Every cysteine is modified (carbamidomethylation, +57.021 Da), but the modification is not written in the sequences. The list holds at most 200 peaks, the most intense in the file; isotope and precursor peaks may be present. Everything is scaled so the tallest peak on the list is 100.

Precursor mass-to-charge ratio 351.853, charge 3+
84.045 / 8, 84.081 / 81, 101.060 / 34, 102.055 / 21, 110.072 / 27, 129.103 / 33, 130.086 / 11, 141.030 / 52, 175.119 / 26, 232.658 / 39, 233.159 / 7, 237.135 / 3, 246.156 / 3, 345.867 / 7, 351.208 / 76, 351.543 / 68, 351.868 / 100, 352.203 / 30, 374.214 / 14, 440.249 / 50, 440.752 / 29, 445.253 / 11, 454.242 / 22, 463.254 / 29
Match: KVHDEAQAR
Conf.: 0.99
Explained intensity: 24%
Bonds covered: 4 of 8
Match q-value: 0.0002
Species: Pseudomonas putida
Ions assigned: 84.045 = E-H2O immonium; 84.081 = K-NH3 immonium; 102.055 = E immonium; 110.072 = H immonium; 175.119 = y1; 246.156 = y2; 374.214 = y3; 445.253 = y4

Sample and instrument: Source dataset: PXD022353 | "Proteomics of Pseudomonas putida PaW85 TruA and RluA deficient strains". Sample from Pseudomonas putida KT2440. Sample conditions: strain: PaW85 (KT2440 isogenic); material: whole cells; genotype: rluA deletion; medium: M9 glucose + casamino acids; time: mid-log phase. The protein sample was treated with trypsin for digestion. Source instrument: LTQ Orbitrap XL.